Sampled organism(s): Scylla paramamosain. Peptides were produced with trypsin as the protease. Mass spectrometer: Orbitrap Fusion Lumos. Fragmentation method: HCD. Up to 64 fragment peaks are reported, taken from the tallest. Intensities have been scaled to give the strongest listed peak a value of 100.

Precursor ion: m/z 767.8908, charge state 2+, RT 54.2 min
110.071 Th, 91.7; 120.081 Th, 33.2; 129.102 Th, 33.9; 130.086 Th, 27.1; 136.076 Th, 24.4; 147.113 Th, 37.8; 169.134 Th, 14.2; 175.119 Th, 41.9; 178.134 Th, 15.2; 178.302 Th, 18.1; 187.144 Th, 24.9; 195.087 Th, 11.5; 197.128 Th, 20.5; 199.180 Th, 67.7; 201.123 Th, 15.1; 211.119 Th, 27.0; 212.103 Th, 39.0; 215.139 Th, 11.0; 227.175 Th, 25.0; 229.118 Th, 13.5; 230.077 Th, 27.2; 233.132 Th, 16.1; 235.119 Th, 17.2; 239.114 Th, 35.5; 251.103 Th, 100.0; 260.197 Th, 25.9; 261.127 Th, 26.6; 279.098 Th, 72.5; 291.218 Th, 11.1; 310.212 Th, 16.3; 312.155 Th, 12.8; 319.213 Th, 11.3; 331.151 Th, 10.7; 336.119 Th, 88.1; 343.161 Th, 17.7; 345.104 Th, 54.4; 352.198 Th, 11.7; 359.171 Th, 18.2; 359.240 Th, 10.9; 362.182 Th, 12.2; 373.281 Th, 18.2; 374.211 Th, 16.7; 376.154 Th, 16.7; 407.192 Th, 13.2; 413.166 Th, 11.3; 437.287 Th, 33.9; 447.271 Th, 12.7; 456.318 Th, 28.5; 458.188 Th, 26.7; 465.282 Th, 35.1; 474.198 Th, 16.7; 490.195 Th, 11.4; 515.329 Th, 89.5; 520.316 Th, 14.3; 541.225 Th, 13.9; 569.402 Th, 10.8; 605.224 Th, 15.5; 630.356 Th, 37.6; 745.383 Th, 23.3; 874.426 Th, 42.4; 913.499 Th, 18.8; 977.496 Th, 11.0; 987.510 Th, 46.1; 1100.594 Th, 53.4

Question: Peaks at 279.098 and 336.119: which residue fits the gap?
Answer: Peak-to-peak difference 57.021; matches glycine (G), residue mass 57.021.

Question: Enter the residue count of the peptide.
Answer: Length: 14 residues.

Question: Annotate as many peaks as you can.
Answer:
- 251.103: a2
- 515.329: y5
- 336.119: b3
- 279.098: b2
- 1100.594: y10
- 987.510: y9
- 874.426: y8
- 175.119: y1
- 630.356: y6
- 136.076: imm. Y
- 745.383: y7
- 343.161: int DGVA
- 359.240: y3

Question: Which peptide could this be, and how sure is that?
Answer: DYGVLLEDDGVALR (99%)

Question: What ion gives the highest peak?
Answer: m/z 251.103 is labelled a2, which refers to the first 2 residues (DY), charge 1+, minus CO.